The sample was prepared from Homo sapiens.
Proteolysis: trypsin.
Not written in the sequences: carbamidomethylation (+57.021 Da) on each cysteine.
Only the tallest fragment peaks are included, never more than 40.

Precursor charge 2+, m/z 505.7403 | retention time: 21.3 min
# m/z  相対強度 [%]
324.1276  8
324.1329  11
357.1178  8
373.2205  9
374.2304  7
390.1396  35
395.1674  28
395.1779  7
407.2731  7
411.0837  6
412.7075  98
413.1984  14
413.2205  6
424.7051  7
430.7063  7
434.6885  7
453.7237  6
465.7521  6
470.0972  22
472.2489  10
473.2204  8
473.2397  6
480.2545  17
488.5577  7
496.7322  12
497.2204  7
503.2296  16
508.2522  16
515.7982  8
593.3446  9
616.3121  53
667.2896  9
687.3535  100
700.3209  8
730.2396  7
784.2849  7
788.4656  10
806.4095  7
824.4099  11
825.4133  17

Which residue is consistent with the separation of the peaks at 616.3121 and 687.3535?
The residue mass of alanine (A) is 71.0371, which matches the gap of 71.0414.

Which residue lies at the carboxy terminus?
Lysine, written K.

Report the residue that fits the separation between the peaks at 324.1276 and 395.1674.
The gap amounts to 71.0398; the matching residue is alanine (A) at residue mass 71.0371.

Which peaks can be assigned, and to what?
y2 +Y[+79.9663]K 390.1396
y3 +I 503.2296
y4 +L 616.3121
y5 +A 687.3535
y6 +H 824.4099
y6^2 412.7075
b3 +DAH 324.1276
b4 +A 395.1674
b5 +L 508.2522
a5 480.2545
parent-H2O^2 496.7322
parent-NH3^2 497.2204

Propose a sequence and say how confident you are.
#1 DAHALIY[+79.9663]K (prob. 99%)

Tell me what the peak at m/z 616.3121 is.
Ion y4 is the peak at m/z 616.3121: the last 4 residues (LIYK), charge 1+.

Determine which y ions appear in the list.
y2, y3, y4, y5 and y6.